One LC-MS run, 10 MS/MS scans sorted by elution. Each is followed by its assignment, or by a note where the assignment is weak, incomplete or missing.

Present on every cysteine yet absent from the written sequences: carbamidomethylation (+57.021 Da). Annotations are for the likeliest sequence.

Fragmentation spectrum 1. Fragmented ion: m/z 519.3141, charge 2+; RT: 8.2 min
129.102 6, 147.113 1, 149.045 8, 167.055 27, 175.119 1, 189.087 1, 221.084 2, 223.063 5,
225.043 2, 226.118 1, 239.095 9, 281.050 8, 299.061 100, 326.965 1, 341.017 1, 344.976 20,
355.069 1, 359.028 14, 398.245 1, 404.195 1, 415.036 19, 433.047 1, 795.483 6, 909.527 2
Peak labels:
129.102,y1-H2O
795.483,y7
909.527,y8
226.118,b2-NH3
398.245,y7++
147.113,y1
Proposed peptide: KNPLRNPAK [strong]
Mods: none | Share of listed intensity explained: 7% | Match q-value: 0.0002 | Stretches of unproven order: P3-A8

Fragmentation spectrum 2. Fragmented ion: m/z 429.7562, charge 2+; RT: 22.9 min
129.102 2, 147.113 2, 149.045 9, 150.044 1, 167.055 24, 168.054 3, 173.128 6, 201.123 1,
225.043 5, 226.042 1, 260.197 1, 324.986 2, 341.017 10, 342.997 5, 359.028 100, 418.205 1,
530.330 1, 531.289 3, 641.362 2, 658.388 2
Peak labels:
173.128,a2
658.388,y7
641.362,y7-NH3
129.102,y1-H2O
147.113,y1
201.123,b2
530.330,y6
Proposed peptide: TVQGGLGVK [strong]
Mods: none | Share of listed intensity explained: 9% | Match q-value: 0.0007 | Stretches of unproven order: T1-V2, G4-V8

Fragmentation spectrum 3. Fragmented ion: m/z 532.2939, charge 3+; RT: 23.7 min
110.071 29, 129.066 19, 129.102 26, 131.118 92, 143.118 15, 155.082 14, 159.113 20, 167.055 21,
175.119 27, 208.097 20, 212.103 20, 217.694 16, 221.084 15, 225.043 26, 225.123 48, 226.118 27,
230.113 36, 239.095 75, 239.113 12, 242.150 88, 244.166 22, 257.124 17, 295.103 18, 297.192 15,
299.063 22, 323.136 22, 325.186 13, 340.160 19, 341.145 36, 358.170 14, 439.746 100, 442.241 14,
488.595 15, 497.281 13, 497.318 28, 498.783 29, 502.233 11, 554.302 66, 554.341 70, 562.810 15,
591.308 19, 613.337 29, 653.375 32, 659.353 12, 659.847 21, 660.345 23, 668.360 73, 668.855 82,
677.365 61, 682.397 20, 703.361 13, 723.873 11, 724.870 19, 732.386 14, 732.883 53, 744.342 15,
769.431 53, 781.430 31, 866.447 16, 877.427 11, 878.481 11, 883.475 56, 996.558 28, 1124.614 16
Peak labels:
242.150,b2
668.855,y12-NH3++
668.360,y12-H2O++
554.341,y5
554.302,y10-NH3++
677.365,y12++
883.475,y8
732.883,y13-NH3++
769.431,y7
225.123,b2-NH3
230.113,int QT
613.337,y11++
498.783,y9++
996.558,y9
497.318,y4
129.102,y1-H2O
244.166,y2
682.397,y6
212.103,int QT-H2O
340.160,int QQT-H2O
257.124,int QQ
1124.614,y10
866.447,y8-NH3
562.810,y10++
155.082,int GP
442.241,y8++
358.170,int QQT
732.386,y13-H2O++
Proposed peptide: LQQTQLNSQGPRPK [very strong]
Mods: none | Share of listed intensity explained: 53% | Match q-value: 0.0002 | Stretches of unproven order: L1-Q2, P11-R12, P13-K14

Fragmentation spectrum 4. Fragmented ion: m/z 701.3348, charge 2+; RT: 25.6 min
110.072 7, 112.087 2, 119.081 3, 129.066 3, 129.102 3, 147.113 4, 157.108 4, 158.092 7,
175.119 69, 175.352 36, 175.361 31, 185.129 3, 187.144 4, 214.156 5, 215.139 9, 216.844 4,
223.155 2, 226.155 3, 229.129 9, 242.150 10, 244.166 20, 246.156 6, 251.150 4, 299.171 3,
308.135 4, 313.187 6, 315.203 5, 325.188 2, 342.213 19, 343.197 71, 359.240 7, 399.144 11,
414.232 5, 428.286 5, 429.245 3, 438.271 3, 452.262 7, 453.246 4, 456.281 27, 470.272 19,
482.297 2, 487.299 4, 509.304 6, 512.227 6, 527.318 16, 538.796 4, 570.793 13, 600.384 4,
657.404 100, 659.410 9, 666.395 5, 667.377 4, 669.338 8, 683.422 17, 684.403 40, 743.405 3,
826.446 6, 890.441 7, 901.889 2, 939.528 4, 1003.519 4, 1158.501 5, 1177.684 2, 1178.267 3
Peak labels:
244.166,y2
570.793,y10++
399.144,b3
669.338,p-CH4SO++
890.441,y8
110.072,Imm-H
826.446,y8-CH4SO
512.227,b4
315.203,y3
1158.501,b10
538.796,y10-CH4SO++
1003.519,y9
147.113,y1
939.528,y9-CH4SO
129.102,y1-H2O
743.405,y7
226.155,y2-H2O
429.245,y4
Proposed peptide: TCHLM(ox)SNINAPK [strong]
Mods: oxidation on M5 | Share of listed intensity explained: 16% | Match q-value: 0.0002 | Stretches of unproven order: T1-C2, S6-I8

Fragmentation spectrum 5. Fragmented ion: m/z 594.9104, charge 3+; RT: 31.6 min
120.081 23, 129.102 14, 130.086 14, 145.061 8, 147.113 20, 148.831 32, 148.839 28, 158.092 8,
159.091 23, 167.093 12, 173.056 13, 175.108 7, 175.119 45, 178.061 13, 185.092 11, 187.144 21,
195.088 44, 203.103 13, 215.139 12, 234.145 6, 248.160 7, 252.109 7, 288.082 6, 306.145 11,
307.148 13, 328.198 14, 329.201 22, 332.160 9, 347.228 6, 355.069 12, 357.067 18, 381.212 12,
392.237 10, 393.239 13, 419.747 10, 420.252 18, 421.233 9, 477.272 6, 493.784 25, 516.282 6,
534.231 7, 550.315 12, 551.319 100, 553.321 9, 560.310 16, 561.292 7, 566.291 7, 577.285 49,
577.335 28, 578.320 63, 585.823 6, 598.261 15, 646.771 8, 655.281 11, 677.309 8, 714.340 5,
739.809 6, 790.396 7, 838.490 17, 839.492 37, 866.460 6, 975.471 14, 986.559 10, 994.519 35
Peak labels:
159.091,Imm-W
147.113,y1
598.261,y11++
129.102,y1-H2O
130.086,y1-NH3
173.056,b2
655.281,y12++
145.061,a2
646.771,y12-NH3++
248.160,y2
534.231,y9++
288.082,b3
739.809,y13-NH3++
Proposed peptide: DGDWNGAGCHTNYSTK [strong]
Mods: only the fixed ones | Share of listed intensity explained: 14% | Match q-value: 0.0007 | Stretches of unproven order: D1-G2, G6-A7, G8-S14

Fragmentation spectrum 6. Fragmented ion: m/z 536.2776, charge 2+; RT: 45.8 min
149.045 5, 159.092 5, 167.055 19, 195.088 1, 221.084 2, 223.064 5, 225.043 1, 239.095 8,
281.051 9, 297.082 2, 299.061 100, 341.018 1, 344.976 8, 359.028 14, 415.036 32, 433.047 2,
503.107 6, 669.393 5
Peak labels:
159.092,Imm-W
669.393,y6
Proposed peptide: TDWPVTQPK [weak]

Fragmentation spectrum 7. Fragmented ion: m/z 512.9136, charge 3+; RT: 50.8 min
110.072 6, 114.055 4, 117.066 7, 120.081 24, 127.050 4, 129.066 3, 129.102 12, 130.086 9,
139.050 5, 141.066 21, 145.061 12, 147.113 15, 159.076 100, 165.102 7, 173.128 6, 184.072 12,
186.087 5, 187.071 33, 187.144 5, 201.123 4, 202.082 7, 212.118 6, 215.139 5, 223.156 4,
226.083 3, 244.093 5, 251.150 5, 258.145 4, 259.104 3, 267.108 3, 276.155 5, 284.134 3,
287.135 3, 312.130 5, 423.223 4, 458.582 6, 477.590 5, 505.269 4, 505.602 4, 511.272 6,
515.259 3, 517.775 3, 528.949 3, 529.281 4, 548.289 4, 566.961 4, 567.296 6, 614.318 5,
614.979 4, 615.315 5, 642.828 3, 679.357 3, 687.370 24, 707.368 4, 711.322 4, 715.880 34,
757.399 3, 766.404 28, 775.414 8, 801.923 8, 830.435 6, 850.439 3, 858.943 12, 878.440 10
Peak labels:
120.081,Imm-F
687.370,y6
147.113,y1
129.102,y1-H2O
130.086,y1-NH3
110.072,Imm-H
615.315,y11++
515.259,y9++
Proposed peptide: FCSIVENHGQAFK [strong]
Mods: only the fixed ones | Share of listed intensity explained: 17% | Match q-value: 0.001 | Stretches of unproven order: F1-C2, S3-I4, V5-N7, H8-F12

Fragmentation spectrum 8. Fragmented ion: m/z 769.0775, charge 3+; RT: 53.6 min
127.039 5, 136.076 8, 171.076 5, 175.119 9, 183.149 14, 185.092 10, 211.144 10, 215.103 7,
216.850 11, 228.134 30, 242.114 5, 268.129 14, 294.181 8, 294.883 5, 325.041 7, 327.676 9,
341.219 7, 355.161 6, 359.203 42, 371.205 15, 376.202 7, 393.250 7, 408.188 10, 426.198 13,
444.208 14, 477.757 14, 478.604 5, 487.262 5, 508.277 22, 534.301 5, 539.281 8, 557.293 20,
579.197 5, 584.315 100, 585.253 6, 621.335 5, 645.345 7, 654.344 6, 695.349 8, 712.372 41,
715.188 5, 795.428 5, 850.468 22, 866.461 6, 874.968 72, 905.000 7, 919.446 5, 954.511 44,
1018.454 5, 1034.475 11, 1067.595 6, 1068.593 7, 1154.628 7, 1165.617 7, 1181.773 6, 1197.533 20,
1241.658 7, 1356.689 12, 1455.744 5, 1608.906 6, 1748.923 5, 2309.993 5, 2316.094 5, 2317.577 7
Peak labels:
584.315,y5
874.968,y15++
954.511,y7
359.203,y3
712.372,y6
850.468,b9
508.277,int PPVVD
557.293,b6
371.205,int K(gg)Q
183.149,a2
444.208,int PSTSA
477.757,y7++
1356.689,y11
211.144,b2
185.092,int PS
175.119,y1
539.281,b6-H2O
695.349,y6-NH3
294.181,int PPV
215.103,int VD
1241.658,y10
1068.593,y8 13C
393.250,int PPVV
1154.628,y9
866.461,y15-NH3++
1067.595,y8
654.344,b7
621.335,y10++
487.262,y4
534.301,y8++
1748.923,y15
1455.744,y12
Proposed peptide: IPSTSAPPVVDSSIK(gg)QPQPSR [very strong]
Mods: a diglycine remnant of ubiquitin on K15 | Share of listed intensity explained: 69% | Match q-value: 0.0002 | Stretches of unproven order: I1-P2, S3-A6, P8-V9, P19-S20

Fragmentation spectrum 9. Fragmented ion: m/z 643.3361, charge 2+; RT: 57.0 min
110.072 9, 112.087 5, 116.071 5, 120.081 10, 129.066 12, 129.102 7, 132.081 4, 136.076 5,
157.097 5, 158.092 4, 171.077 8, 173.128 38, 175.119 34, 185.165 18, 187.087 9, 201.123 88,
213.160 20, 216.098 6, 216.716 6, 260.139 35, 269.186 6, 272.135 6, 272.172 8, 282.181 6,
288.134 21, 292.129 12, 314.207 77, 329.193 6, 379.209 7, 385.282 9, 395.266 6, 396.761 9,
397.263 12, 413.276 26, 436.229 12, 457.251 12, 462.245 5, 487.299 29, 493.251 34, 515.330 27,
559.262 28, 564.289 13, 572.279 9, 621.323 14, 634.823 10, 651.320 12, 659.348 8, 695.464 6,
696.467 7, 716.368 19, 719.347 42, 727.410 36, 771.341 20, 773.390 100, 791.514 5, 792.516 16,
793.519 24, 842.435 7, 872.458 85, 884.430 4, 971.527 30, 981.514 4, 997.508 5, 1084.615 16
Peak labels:
727.410,y6
260.139,a2
175.119,y1
559.262,b4
515.330,y4
288.134,b2
771.341,b6
634.823,p-NH3++
842.435,y7
272.135,y2-NH3
112.087,Imm-R-NH3
997.508,b8
884.430,b7
981.514,y8-NH3
158.092,y1-NH3
Proposed peptide: TWRDPDLLNR [very strong]
Mods: none | Share of listed intensity explained: 21% | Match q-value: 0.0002 | Stretches of unproven order: T1-W2, P5-D6
Probable co-eluting peptide: TVLVVGGGDGGVVR/2 at m/z 642.87, with b2 201.123, b3 314.207, b4 413.276, y5 487.299, y7 659.348, y8 716.368, y9 773.390, y10 872.458, y11 971.527, y12 1084.615

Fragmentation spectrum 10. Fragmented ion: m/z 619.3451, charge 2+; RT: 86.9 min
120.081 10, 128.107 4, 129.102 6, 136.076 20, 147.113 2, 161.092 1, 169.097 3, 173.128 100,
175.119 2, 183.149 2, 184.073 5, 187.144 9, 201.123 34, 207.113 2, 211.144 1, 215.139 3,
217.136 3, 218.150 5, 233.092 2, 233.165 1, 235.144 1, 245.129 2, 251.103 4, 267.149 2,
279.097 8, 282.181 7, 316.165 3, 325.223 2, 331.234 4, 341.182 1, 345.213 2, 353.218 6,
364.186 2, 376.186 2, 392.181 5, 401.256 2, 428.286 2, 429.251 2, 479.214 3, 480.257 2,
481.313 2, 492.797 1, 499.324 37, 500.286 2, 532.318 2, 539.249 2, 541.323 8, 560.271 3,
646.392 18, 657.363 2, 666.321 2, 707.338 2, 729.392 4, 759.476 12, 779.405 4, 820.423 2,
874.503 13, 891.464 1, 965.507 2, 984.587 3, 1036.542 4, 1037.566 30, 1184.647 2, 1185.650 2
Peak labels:
173.128,a2
499.324,y5
201.123,b2
1037.566,y9
136.076,Imm-Y
646.392,y6
874.503,y8
759.476,y7
120.081,Imm-F
279.097,int YD
282.181,int PAL
129.102,y1-H2O
353.218,int PALA
392.181,int YDI
218.150,y2
251.103,int YD-CO
331.234,y3
169.097,int PA
479.214,b4
316.165,int FPA
147.113,y1
429.251,int IFPA
245.129,int FP
364.186,b3
539.249,int YDIF
376.186,int DIF
Proposed peptide: TVYDIFPALAK [very strong]
Mods: none | Share of listed intensity explained: 78% | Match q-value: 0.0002 | Stretches of unproven order: T1-V2, P7-A8

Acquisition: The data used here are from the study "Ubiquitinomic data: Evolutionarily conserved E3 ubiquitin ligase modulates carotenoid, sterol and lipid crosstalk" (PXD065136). Species sampled: Phaffia rhodozyma. The sample: strain: CBS 6938; genotype: wild type; material: cells; time: 12 h culture; extract: K-ε-GG ubiquitin remnant peptide enrichment. Proteins were proteolysed with trypsin. Fragmentation by HCD; spectra measured on Q Exactive HF-X.